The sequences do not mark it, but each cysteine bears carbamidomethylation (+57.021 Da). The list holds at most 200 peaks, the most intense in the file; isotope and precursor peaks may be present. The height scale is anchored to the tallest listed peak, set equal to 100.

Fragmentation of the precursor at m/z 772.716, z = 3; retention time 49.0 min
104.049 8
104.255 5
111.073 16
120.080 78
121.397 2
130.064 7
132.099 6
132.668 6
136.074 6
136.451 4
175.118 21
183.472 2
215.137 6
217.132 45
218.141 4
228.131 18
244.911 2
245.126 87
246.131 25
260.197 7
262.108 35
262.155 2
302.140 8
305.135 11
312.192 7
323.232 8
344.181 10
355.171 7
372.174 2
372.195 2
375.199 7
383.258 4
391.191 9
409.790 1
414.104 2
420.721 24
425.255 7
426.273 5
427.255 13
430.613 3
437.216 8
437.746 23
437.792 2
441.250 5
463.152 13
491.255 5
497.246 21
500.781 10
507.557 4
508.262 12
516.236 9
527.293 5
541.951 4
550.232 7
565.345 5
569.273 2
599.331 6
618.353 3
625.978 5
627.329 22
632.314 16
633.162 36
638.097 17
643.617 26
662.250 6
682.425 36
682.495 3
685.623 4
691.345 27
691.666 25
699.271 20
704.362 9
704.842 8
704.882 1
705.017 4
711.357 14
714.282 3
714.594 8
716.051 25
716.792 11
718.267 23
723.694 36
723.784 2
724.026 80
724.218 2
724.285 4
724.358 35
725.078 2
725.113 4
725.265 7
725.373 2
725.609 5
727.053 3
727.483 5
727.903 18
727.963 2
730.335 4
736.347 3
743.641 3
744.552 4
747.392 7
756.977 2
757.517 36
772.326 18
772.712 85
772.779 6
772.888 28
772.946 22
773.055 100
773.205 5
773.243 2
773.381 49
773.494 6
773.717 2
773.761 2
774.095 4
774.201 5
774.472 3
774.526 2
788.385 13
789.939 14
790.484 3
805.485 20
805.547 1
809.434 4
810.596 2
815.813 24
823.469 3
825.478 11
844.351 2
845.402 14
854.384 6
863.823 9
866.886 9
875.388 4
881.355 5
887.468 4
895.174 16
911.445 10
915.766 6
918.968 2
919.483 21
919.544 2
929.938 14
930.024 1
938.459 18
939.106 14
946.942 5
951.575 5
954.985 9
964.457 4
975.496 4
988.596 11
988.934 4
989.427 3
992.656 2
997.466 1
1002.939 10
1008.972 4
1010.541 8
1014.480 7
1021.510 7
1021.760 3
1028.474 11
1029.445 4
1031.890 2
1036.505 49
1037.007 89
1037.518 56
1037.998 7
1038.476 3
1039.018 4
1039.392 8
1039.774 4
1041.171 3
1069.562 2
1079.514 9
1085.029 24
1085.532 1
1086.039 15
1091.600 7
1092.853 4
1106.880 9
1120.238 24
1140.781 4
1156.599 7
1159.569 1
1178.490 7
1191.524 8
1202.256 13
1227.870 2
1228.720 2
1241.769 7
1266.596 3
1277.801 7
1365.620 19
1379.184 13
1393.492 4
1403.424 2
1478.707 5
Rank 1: FPPVWNPITYLDHNNFWR
Estimated probability: 99%
Other contenders: n/a
Mods: none
Formula: C113H150N28O26
Monoisotopic mass: 2315.1276 Da
Matched intensity: 30%
Source protein: Amine oxidase [flavin-containing] B (MAOB, P27338)
Taxon: Homo sapiens
Termini: one end was not made by the enzyme
Order not fixed by the main ion series: P3-V4, T9-H13, F16-W17
Annotation:
mz,ion
1037.007,y16²⁺+i
245.126,b2
772.712,precursor³⁺
120.080,Imm-F
1037.518,y16²⁺+2i
1036.505,y16²⁺
217.132,a2
246.131,b2+i
1085.029,y17²⁺
627.329,b5
175.118,y1
497.246,int. PVWN
1365.620,y10
938.459,y14²⁺
929.938,y14-NH3²⁺
845.402,y13²⁺
788.385,y12²⁺
508.262,y3
312.192,int. PIT
136.074,Imm-Y
599.331,a5
1478.707,y11
441.250,b4
736.347,y5
1085.532,y17²⁺+i

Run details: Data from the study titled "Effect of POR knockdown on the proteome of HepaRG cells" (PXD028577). The sample is from Homo sapiens. Experimental condition: strain: HepaRG; material: differentiated HepaRG cells. For digestion, trypsin was used. Note that the instrument was 6550 iFunnel Q-TOF LC/MS.